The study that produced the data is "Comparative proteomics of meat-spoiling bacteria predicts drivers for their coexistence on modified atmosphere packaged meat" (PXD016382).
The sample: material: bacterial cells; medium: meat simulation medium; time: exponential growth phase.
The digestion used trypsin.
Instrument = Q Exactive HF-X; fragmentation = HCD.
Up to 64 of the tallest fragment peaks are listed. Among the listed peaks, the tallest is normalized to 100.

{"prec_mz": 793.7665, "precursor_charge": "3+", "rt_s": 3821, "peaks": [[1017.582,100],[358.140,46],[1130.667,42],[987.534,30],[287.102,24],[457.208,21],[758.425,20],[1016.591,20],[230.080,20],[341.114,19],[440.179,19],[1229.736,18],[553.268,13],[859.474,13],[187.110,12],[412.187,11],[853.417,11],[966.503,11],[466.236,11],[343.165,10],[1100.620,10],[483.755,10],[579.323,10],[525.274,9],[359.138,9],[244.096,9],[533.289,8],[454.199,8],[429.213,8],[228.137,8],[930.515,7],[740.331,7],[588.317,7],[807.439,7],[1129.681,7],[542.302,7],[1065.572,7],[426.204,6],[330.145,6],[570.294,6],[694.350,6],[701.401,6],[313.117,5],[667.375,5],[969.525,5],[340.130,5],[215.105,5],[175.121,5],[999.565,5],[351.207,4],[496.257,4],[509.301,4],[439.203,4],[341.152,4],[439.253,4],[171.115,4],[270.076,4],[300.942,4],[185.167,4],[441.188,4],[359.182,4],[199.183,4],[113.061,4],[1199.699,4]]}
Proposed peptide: DVPNEVNADIIVIGATGLNAVER - 90%
Mods: none; Monoisotopic mass: 2378.2442 Da; Share of listed intensity explained: 19%; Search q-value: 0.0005; Species: Leuconostoc gelidum; Observed mass: 2378.278 Da; Residues the ladder does not order: D1-V2, P3-N4, E5-I11, N19-E22
Peak labels: {"y1": 175.121, "a2": 187.110, "b2": 215.105, "y6++": 351.207, "b4": 426.204, "y11-NH3++": 542.302, "y5": 588.317, "y6": 701.401, "y7": 758.425, "y8": 859.474, "y9": 930.515, "y10-H2O": 969.525, "y10": 987.534, "y11": 1100.620, "y12": 1199.699}
Looks chimeric with: NDGAVLPILDLNGFK [z=2] - b2 230.080, b3 287.102, b4 358.140, b5 457.208, b6 570.294, y9 1016.591, y10 1129.681